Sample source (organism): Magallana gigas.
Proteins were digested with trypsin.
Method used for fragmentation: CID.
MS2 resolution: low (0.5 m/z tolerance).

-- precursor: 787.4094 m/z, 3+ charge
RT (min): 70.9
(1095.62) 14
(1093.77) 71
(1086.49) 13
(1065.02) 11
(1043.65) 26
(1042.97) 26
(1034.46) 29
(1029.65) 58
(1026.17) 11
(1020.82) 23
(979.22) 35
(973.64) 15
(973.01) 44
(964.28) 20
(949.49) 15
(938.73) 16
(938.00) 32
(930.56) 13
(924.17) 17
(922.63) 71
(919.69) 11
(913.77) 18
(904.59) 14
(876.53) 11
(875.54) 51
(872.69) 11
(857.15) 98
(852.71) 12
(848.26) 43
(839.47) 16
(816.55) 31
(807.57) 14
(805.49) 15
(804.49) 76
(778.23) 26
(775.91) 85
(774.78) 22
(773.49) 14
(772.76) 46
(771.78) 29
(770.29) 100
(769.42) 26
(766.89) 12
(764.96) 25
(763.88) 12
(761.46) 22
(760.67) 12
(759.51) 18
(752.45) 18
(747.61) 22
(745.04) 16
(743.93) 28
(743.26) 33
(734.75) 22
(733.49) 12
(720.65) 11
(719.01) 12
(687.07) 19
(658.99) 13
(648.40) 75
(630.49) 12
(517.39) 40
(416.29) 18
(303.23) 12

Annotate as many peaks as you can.
- 303.23: y2
- 416.29: y3
- 517.39: y4
- 648.40: y5
- 804.49: y7
- 875.54: y8
- 816.55: y15²⁺
- 687.07: b13²⁺
- 743.26: b14²⁺
- 857.15: b17²⁺
- 922.63: b18²⁺
- 973.01: b19²⁺
- 1029.65: b20²⁺
- 1093.77: b21²⁺
- 807.57: b16²⁺ or y15-H2O²⁺
- 805.49: y7 iso1
- 876.53: y8 iso1

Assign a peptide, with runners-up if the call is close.
AKVIESTDELGNDLAGVMTLQR - 99%

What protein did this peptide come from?
Spectrin beta chain (CGI_10013845, K1QFR9), residues 970 to 991 (shared; other genes: 1).